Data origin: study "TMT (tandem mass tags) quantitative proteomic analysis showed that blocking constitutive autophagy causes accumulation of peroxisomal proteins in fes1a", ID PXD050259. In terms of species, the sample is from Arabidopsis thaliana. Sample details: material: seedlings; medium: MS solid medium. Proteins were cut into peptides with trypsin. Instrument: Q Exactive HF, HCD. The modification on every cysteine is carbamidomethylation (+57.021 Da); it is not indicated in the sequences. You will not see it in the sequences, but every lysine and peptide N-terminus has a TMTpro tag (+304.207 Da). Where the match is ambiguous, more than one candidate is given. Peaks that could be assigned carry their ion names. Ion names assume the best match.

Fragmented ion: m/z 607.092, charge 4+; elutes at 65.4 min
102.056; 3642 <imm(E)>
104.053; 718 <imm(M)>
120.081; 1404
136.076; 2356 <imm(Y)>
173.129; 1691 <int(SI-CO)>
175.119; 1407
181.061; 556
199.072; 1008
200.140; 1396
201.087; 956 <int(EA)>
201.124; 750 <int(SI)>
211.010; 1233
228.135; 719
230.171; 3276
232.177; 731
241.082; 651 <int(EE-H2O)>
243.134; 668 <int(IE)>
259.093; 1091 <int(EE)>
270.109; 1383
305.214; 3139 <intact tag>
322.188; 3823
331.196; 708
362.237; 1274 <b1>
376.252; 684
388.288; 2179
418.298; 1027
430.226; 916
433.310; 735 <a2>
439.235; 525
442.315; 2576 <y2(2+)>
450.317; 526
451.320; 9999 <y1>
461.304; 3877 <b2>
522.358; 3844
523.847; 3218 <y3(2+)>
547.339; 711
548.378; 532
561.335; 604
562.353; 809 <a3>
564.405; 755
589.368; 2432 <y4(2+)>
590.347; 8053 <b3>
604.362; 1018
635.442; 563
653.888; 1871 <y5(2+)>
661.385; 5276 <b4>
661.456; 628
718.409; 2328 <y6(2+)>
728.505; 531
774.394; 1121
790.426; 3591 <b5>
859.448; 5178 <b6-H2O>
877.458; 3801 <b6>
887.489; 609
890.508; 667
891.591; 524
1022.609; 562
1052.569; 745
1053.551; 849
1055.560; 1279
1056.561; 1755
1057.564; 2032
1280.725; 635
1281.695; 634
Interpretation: GVEAESIEEMYKK
Conf.: 99%
PTMs: only the fixed ones
Bonds covered: 12 of 12
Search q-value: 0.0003